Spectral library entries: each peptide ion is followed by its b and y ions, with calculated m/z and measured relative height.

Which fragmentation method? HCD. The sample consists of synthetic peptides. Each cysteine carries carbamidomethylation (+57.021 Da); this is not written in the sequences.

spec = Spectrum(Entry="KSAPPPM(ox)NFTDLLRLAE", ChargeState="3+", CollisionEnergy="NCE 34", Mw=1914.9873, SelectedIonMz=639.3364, peak_list=[(148.060, 50, "y1"), (216.134, 6, "b2"), (219.098, 13, "y2"), (241.142, 14, "b5 2+"), (287.171, 33, "b3"), (289.668, 25, "b6 2+"), (332.182, 2, "y3"), (363.186, 20, "b7 2+"), (384.224, 36, "b4"), (420.208, 13, "b8 2+"), (481.277, 31, "b5"), (488.283, 23, "y4"), (493.742, 21, "b9 2+"), (544.266, 9, "b10 2+"), (578.330, 2, "b6"), (596.322, 2, "y10 2+"), (601.367, 43, "y5"), (658.321, 2, "b12 2+"), (714.451, 40, "y6"), (718.366, 10, "y12 2+"), (725.365, 20, "b7"), (766.893, 19, "y13 2+"), (792.914, 10, "b14 2+"), (815.419, 16, "y14 2+"), (829.478, 73, "y7"), (839.408, 24, "b8"), (849.456, 5, "b15 2+"), (884.974, 4, "b16 2+"), (930.525, 100, "y8"), (986.476, 3, "b9"), (1077.594, 10, "y9"), (1191.637, 14, "y10"), (1202.551, 3, "b11")])

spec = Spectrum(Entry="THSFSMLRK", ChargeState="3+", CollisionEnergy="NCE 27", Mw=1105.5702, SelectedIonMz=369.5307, peak_list=[(147.113, 9, "y1"), (208.653, 6, "y3 2+"), (239.114, 64, "b2"), (274.173, 10, "y4 2+"), (280.627, 3, "b5 2+"), (303.214, 22, "y2"), (317.689, 14, "y5 2+"), (326.146, 18, "b3"), (391.223, 12, "y6 2+"), (416.298, 100, "y3"), (434.739, 39, "y7 2+"), (473.214, 13, "b4"), (480.740, 4, "b8 2+"), (503.269, 18, "y8 2+"), (547.338, 56, "y4"), (560.246, 19, "b5"), (634.370, 77, "y5"), (691.287, 2, "b6"), (781.439, 7, "y6"), (868.471, 6, "y7")])

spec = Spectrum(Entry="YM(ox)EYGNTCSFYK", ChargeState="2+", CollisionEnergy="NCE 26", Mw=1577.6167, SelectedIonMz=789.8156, peak_list=[(147.113, 9, "y1"), (310.176, 14, "y2"), (311.106, 54, "b2"), (440.149, 46, "b3"), (457.245, 6, "y3"), (544.277, 10, "y4"), (570.245, 2, "y9 2+"), (603.212, 8, "b4"), (660.233, 2, "b5"), (704.307, 11, "y5"), (708.284, 19, "y11 2+"), (774.276, 1, "b6"), (805.355, 14, "y6"), (875.324, 2, "b7"), (919.398, 11, "y7"), (976.419, 64, "y8"), (1139.483, 56, "y9"), (1268.525, 100, "y10"), (1415.561, 3, "y11")])

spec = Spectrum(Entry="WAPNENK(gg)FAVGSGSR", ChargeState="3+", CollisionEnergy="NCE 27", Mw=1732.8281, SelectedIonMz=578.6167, peak_list=[(175.119, 1, "y1"), (258.124, 22, "b2"), (281.651, 3, "y6 2+"), (319.172, 3, "y3"), (406.204, 7, "y4"), (463.226, 56, "y5"), (469.219, 3, "b4"), (511.773, 2, "y9 2+"), (562.294, 37, "y6"), (568.794, 2, "y10 2+"), (586.778, 2, "b9 2+"), (598.262, 2, "b5"), (633.331, 32, "y7"), (690.337, 3, "y12 2+"), (712.305, 2, "b6"), (738.863, 100, "y13 2+"), (774.382, 13, "y14 2+"), (780.400, 17, "y8"), (954.443, 1, "b7"), (1022.538, 2, "y9"), (1136.581, 2, "y10"), (1265.623, 2, "y11")])

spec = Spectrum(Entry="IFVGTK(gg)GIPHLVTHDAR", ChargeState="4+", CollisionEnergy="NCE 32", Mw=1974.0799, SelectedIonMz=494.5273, peak_list=[(175.119, 15, "y1"), (246.156, 100, "y2"), (261.160, 70, "b2"), (300.148, 6, "y5 2+"), (349.189, 17, "y9 3+"), (361.183, 10, "y3"), (406.225, 15, "y7 2+"), (474.754, 24, "y8 2+"), (486.604, 9, "y12 3+"), (498.242, 20, "y4"), (518.297, 8, "b5"), (520.286, 21, "y13 3+"), (523.281, 98, "y9 2+"), (539.294, 31, "y14 3+"), (572.316, 23, "y15 3+"), (579.823, 5, "y10 2+"), (599.290, 67, "y5"), (608.333, 47, "y11 2+"), (698.358, 82, "y6"), (729.402, 32, "y12 2+"), (779.926, 19, "y13 2+"), (808.437, 54, "y14 2+"), (811.442, 57, "y7"), (857.971, 6, "y15 2+"), (948.501, 12, "y8"), (1045.554, 56, "y9")])

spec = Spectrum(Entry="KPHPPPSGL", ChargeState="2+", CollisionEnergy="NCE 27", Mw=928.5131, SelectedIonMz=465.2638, peak_list=[(132.102, 16, "y1"), (189.123, 30, "y2"), (226.155, 76, "b2"), (276.155, 2, "y3"), (279.163, 13, "b5 2+"), (327.690, 15, "b6 2+"), (363.214, 66, "b3"), (371.206, 12, "b7 2+"), (373.208, 14, "y4"), (399.716, 17, "b8 2+"), (460.267, 8, "b4"), (470.261, 31, "y5"), (557.319, 7, "b5"), (567.314, 100, "y6"), (654.372, 1, "b6"), (704.373, 43, "y7"), (741.404, 23, "b7"), (798.426, 27, "b8"), (801.425, 6, "y8")])

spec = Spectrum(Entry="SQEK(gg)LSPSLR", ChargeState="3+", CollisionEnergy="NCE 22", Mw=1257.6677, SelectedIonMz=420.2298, peak_list=[(175.119, 2, "y1"), (216.098, 16, "b2"), (236.648, 32, "y4 2+"), (280.164, 10, "y5 2+"), (288.203, 2, "y2"), (294.143, 2, "b4 2+"), (345.140, 4, "b3"), (350.685, 4, "b5 2+"), (375.235, 10, "y3"), (394.201, 14, "b6 2+"), (457.775, 2, "y7 2+"), (472.288, 100, "y4"), (522.296, 3, "y8 2+"), (559.320, 28, "y5"), (587.278, 7, "b4"), (672.404, 5, "y6"), (700.362, 7, "b5"), (787.394, 5, "b6")])

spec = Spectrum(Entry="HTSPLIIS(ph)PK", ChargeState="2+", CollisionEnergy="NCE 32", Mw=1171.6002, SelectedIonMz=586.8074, peak_list=[(147.113, 34, "y1"), (239.114, 100, "b2"), (244.166, 39, "y2"), (326.146, 16, "b3"), (411.164, 9, "y3"), (518.278, 7, "y9 2+"), (536.283, 11, "b5"), (649.367, 9, "b6"), (847.469, 13, "y7"), (934.501, 21, "y8"), (1035.549, 14, "y9")])

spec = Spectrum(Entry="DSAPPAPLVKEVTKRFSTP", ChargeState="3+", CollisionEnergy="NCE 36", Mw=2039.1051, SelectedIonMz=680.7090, peak_list=[(116.071, 38, "y1"), (203.066, 22, "b2"), (217.118, 6, "y2"), (274.103, 4, "b3"), (371.156, 3, "b4"), (596.838, 5, "y10 2+"), (607.320, 7, "y5"), (646.372, 8, "y11 2+"), (702.914, 8, "y12 2+"), (735.415, 10, "y6"), (751.440, 69, "y13 2+"), (786.959, 24, "y14 2+"), (835.485, 90, "y15 2+"), (836.462, 36, "y7"), (884.012, 100, "y16 2+"), (919.530, 3, "y17 2+"), (935.531, 16, "y8"), (1064.573, 20, "y9"), (1192.668, 19, "y10"), (1291.737, 7, "y11"), (1404.821, 2, "y12"), (1501.874, 3, "y13")])

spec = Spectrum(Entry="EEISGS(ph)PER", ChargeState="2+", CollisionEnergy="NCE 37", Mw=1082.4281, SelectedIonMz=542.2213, peak_list=[(175.119, 40, "y1"), (259.092, 75, "b2"), (304.162, 6, "y2"), (356.637, 5, "y6 2+"), (401.214, 100, "y3"), (568.213, 5, "y4"), (625.234, 15, "y5"), (712.266, 68, "y6"), (825.350, 17, "y7")])

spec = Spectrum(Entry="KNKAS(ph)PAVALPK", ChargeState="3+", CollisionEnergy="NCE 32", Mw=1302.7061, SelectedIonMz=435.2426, peak_list=[(147.113, 32, "y1"), (186.124, 2, "b3 2+"), (243.145, 3, "b2"), (244.166, 100, "y2"), (348.226, 8, "y7 2+"), (357.250, 12, "y3"), (371.240, 2, "b3"), (389.186, 3, "b7 2+"), (428.287, 21, "y4"), (438.721, 3, "b8 2+"), (474.239, 3, "b9 2+"), (527.355, 22, "y5"), (531.291, 3, "y10 2+"), (598.392, 10, "y6"), (695.445, 6, "y7"), (947.471, 6, "b9")])